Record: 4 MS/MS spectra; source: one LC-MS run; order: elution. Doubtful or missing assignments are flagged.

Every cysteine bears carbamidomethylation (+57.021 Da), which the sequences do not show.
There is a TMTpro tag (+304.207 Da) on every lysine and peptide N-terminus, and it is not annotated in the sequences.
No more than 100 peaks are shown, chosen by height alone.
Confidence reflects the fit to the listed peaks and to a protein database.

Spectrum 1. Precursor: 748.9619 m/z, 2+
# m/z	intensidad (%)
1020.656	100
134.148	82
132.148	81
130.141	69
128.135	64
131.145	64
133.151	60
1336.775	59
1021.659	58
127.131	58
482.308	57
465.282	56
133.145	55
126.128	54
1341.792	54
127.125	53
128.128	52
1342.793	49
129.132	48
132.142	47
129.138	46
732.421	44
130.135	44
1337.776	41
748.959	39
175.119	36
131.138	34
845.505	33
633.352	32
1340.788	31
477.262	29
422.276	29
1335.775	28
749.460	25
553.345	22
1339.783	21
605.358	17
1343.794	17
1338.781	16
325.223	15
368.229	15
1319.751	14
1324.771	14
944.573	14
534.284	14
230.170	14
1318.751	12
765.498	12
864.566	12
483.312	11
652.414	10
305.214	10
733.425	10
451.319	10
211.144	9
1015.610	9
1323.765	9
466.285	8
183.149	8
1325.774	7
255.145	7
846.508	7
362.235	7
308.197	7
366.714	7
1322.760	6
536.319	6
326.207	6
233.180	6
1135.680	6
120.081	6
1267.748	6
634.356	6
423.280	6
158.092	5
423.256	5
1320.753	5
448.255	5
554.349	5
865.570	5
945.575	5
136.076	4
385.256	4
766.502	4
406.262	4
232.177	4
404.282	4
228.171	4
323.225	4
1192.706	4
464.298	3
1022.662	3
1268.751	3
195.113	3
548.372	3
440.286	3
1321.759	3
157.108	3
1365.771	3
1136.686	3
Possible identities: {"GDGVVLVAPPLR": "high"}
Matched peaks: [(126.128, "tag reporter"), (127.125, "tag reporter"), (127.131, "tag reporter"), (128.128, "tag reporter"), (128.135, "tag reporter"), (129.132, "tag reporter"), (129.138, "tag reporter"), (130.135, "tag reporter"), (130.141, "tag reporter"), (131.138, "tag reporter"), (131.145, "tag reporter"), (132.142, "tag reporter"), (132.148, "tag reporter"), (133.145, "tag reporter"), (133.151, "tag reporter"), (134.148, "tag reporter"), (157.108, "y1-H2O"), (158.092, "y1-NH3"), (175.119, "y1"), (183.149, "internal-PL-CO"), (195.113, "internal-PP"), (211.144, "internal-PL"), (305.214, "tag ion"), (308.197, "internal-PPL"), (362.235, "b1"), (368.229, "y3-NH3"), (385.256, "y3"), (464.298, "y4-H2O"), (465.282, "y4-NH3"), (466.285, "y4-NH3 isotope"), (477.262, "b2"), (482.308, "y4"), (483.312, "y4 isotope"), (534.284, "b3"), (536.319, "y5-NH3"), (553.345, "y5"), (554.349, "y5 isotope"), (605.358, "a4"), (633.352, "b4"), (634.356, "b4 isotope"), (652.414, "y6"), (732.421, "b5"), (733.425, "b5 isotope"), (748.959, "prec(2+)"), (749.460, "prec(2+) isotope"), (765.498, "y7"), (766.502, "y7 isotope"), (845.505, "b6"), (846.508, "b6 isotope"), (864.566, "y8"), (865.570, "y8 isotope"), (944.573, "b7"), (945.575, "b7 isotope"), (1015.610, "b8"), (1020.656, "y10"), (1021.659, "y10 isotope"), (1022.662, "y10 2nd isotope"), (1135.680, "y11"), (1136.686, "y11 isotope")]

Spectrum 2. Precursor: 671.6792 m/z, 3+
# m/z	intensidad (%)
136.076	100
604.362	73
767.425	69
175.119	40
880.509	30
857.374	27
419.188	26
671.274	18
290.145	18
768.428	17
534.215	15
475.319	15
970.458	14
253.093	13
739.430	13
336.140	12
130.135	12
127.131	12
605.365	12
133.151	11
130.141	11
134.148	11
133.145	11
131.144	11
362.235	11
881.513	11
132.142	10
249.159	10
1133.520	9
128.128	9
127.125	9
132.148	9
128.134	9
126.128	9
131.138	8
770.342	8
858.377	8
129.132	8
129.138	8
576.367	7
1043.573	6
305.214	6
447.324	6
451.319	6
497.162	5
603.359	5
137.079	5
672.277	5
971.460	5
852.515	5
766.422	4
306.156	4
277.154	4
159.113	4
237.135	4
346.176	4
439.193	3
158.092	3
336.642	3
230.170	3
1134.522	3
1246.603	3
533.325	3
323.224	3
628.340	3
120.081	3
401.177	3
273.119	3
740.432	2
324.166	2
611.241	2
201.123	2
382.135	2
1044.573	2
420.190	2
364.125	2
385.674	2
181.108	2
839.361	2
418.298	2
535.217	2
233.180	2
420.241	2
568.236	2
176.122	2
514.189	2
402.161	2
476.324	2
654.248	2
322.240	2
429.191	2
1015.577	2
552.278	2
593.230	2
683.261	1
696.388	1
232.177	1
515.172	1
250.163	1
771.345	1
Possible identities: {"GLEYLYLSVHDEDR": "high"}
Matched peaks: [(126.128, "tag reporter"), (127.125, "tag reporter"), (127.131, "tag reporter"), (128.128, "tag reporter"), (128.134, "tag reporter"), (129.132, "tag reporter"), (129.138, "tag reporter"), (130.135, "tag reporter"), (130.141, "tag reporter"), (131.138, "tag reporter"), (131.144, "tag reporter"), (132.142, "tag reporter"), (132.148, "tag reporter"), (133.145, "tag reporter"), (133.151, "tag reporter"), (134.148, "tag reporter"), (136.076, "immonium Y"), (137.079, "immonium Y isotope"), (158.092, "y1-NH3"), (175.119, "y1"), (176.122, "y1 isotope"), (201.123, "internal-LS"), (237.135, "internal-VH"), (249.159, "internal-YL-CO"), (250.163, "internal-YL-CO isotope"), (253.093, "internal-HD"), (273.119, "y2-NH3"), (277.154, "internal-YL"), (290.145, "y2"), (305.214, "tag ion"), (306.156, "internal-SVH-H2O"), (324.166, "internal-SVH"), (336.140, "y5(2+)"), (336.642, "y5(2+) isotope"), (362.235, "b1"), (364.125, "internal-HDE-H2O"), (382.135, "internal-HDE"), (385.674, "y6(2+)"), (401.177, "y3-H2O"), (402.161, "y3-NH3"), (419.188, "y3"), (420.190, "y3 isotope"), (429.191, "y7(2+)"), (439.193, "internal-SVHD"), (447.324, "a2"), (475.319, "b2"), (476.324, "b2 isotope"), (497.162, "internal-HDED"), (534.215, "y4"), (535.217, "y4 isotope"), (576.367, "a3"), (604.362, "b3"), (605.365, "b3 isotope"), (654.248, "y5-NH3"), (739.430, "a4"), (740.432, "a4 isotope"), (767.425, "b4"), (768.428, "b4 isotope"), (770.342, "y6"), (771.345, "y6 isotope"), (839.361, "y7-H2O"), (852.515, "a5"), (857.374, "y7"), (858.377, "y7 isotope"), (880.509, "b5"), (881.513, "b5 isotope"), (970.458, "y8"), (971.460, "y8 isotope"), (1015.577, "a6"), (1043.573, "b6"), (1044.573, "b6 isotope"), (1133.520, "y9"), (1134.522, "y9 isotope"), (1246.603, "y10")]

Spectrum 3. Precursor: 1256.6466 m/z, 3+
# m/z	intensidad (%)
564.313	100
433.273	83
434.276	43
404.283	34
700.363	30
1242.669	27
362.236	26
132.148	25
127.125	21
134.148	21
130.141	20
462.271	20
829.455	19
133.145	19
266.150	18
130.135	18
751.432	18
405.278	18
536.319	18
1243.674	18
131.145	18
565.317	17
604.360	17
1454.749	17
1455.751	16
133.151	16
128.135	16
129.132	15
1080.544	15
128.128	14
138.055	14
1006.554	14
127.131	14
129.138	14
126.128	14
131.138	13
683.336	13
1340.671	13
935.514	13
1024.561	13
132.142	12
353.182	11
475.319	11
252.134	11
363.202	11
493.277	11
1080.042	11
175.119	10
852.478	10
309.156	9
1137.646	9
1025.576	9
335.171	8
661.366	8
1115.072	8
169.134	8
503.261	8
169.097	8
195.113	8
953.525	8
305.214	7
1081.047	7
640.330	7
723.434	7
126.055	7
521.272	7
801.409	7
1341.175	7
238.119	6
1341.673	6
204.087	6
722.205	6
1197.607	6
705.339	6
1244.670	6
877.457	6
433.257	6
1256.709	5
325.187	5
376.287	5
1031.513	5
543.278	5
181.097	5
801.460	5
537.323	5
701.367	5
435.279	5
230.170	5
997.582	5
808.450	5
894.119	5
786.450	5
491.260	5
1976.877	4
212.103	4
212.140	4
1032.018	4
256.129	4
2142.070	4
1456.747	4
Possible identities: {"GAMPPAPVPPGTPAPPGPAAM[+15.9949]MPDGTLGLTPPTTER": "low", "GAMPPAPVPPGTPAPPGPAAMM[+15.9949]PDGTLGLTPPTTER": "low"}
These differ only in where the modification sits.
Matched peaks, taking the likeliest candidate: [(126.128, "tag reporter"), (127.125, "tag reporter"), (127.131, "tag reporter"), (128.128, "tag reporter"), (128.135, "tag reporter"), (129.132, "tag reporter"), (129.138, "tag reporter"), (130.135, "tag reporter"), (130.141, "tag reporter"), (131.138, "tag reporter"), (131.145, "tag reporter"), (132.142, "tag reporter"), (132.148, "tag reporter"), (133.145, "tag reporter"), (133.151, "tag reporter"), (134.148, "tag reporter"), (169.097, "internal-PA"), (175.119, "y1"), (195.113, "internal-PP"), (238.119, "internal-PGT-H2O"), (252.134, "internal-PPG"), (256.129, "internal-PGT"), (266.150, "internal-PPA"), (305.214, "tag ion"), (353.182, "internal-PPGT"), (362.236, "b1"), (363.202, "internal-PPAP"), (405.278, "a2"), (433.273, "b2"), (434.276, "b2 isotope"), (435.279, "b2 2nd isotope"), (462.271, "internal-PPAPV"), (491.260, "internal-PPGPAA"), (521.272, "internal-PPGTPA"), (536.319, "a3"), (537.323, "a3 isotope"), (564.313, "b3"), (565.317, "b3 isotope"), (661.366, "b4"), (683.336, "y6-NH3"), (700.363, "y6"), (701.367, "y6 isotope"), (801.409, "y7"), (801.460, "a6"), (829.455, "b6"), (1242.669, "y12"), (1243.674, "y12 isotope"), (1244.670, "y12 2nd isotope"), (1340.671, "y13-NH3"), (1341.673, "y13-NH3 isotope"), (1454.749, "y14"), (1455.751, "y14 isotope"), (1456.747, "y14 2nd isotope")]

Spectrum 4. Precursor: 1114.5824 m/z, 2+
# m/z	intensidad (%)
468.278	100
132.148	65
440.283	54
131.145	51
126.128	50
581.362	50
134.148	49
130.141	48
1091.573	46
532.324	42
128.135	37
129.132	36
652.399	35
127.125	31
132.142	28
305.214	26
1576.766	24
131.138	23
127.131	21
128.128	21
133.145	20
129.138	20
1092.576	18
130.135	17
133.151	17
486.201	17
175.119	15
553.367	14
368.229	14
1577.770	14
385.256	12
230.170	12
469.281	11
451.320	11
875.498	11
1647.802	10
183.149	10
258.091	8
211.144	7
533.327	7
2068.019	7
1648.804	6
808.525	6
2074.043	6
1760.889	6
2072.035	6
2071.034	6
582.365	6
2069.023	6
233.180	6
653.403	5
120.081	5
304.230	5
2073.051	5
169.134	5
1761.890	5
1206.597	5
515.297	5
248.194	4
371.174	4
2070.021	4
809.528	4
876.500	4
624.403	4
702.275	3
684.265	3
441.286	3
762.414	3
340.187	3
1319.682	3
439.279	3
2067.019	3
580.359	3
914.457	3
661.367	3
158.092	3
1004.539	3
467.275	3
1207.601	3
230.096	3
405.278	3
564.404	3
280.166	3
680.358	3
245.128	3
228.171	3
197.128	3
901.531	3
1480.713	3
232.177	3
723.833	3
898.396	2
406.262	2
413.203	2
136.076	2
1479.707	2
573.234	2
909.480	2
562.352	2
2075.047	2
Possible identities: {"YIAPCLDSELTEFPLR": "high"}
Matched peaks: [(120.081, "immonium F"), (126.128, "tag reporter"), (127.125, "tag reporter"), (127.131, "tag reporter"), (128.128, "tag reporter"), (128.135, "tag reporter"), (129.132, "tag reporter"), (129.138, "tag reporter"), (130.135, "tag reporter"), (130.141, "tag reporter"), (131.138, "tag reporter"), (131.145, "tag reporter"), (132.142, "tag reporter"), (132.148, "tag reporter"), (133.145, "tag reporter"), (133.151, "tag reporter"), (134.148, "tag reporter"), (136.076, "immonium Y"), (158.092, "y1-NH3"), (175.119, "y1"), (183.149, "internal-PL-CO"), (211.144, "internal-PL"), (230.096, "internal-PC-CO"), (245.128, "internal-FP"), (258.091, "internal-PC"), (305.214, "tag ion"), (368.229, "y3-NH3"), (371.174, "internal-PCL"), (385.256, "y3"), (440.283, "a1"), (441.286, "a1 isotope"), (468.278, "b1"), (469.281, "b1 isotope"), (486.201, "internal-PCLD"), (515.297, "y4-NH3"), (532.324, "y4"), (533.327, "y4 isotope"), (553.367, "a2"), (573.234, "internal-PCLDS"), (581.362, "b2"), (582.365, "b2 isotope"), (624.403, "a3"), (652.399, "b3"), (653.403, "b3 isotope"), (661.367, "y5"), (702.275, "internal-PCLDSE"), (762.414, "y6"), (875.498, "y7"), (876.500, "y7 isotope"), (909.480, "b5"), (1004.539, "y8"), (1091.573, "y9"), (1092.576, "y9 isotope"), (1206.597, "y10"), (1207.601, "y10 isotope"), (1319.682, "y11"), (1479.707, "y12"), (1480.713, "y12 isotope"), (1576.766, "y13"), (1577.770, "y13 isotope"), (1647.802, "y14"), (1648.804, "y14 isotope"), (1760.889, "y15"), (1761.890, "y15 isotope")]

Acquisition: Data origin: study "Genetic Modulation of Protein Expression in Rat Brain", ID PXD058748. The sample was obtained from Rattus norvegicus. Experimental condition: material: whole brain. Proteins were proteolysed with trypsin. Spectra were recorded on Orbitrap Fusion using HCD fragmentation.